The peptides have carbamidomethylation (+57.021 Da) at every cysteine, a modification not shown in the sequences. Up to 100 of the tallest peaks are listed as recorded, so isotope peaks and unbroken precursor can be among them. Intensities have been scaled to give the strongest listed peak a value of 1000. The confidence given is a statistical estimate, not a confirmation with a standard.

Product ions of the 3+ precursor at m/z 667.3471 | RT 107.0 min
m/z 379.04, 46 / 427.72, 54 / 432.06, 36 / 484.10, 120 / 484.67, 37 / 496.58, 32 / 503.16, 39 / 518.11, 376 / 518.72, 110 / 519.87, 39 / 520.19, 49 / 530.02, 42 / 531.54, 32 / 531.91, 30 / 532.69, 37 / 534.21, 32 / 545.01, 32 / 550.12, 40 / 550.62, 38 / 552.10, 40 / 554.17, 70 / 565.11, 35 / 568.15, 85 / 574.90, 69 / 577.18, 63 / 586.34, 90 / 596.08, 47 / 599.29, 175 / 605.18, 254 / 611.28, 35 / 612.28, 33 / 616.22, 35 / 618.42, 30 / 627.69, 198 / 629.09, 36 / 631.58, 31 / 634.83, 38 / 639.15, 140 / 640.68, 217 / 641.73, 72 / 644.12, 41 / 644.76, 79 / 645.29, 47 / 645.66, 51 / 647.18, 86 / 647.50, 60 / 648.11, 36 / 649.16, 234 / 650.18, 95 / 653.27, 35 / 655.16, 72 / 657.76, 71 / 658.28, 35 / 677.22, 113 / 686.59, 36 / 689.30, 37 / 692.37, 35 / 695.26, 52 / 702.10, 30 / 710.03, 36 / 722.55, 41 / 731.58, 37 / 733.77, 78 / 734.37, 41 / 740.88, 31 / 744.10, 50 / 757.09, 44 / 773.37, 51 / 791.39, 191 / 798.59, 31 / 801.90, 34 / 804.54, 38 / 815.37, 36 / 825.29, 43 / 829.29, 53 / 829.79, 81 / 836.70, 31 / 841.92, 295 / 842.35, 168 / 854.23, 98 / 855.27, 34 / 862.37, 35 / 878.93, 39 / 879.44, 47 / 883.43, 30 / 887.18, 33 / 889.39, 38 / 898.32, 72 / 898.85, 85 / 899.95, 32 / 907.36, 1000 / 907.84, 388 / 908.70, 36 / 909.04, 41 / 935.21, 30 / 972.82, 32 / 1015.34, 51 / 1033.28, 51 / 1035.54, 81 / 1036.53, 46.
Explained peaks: y11++ = 627.69; y12++ = 677.22; y14++ = 791.39; y15++ = 841.92; y16++ = 907.36; b5 = 534.21; b6 = 647.18; y7 or b16-H2O++ = 854.23
Best candidate: SVMTDIVTSVLPHWTGTR, probability 99%
PTMs: none
Molecular formula: C88H142N24O27S
Precursor mass error: -0.1 ppm
Matched intensity: 25%
Cleavages seen: 6 of 17
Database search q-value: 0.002
Precursor neutral mass: 1999.019 Da

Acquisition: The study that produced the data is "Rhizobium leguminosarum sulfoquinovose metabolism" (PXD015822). Sample from Rhizobium cf. leguminosarum. Conditions of this sample: material: whole cell lysate; treatment: sulfoquinovose. The sample was digested using trypsin. Instrument used: LTQ Orbitrap Elite. Fragmentation used: CID. Fragment masses are of low resolution, good to about 0.5 m/z.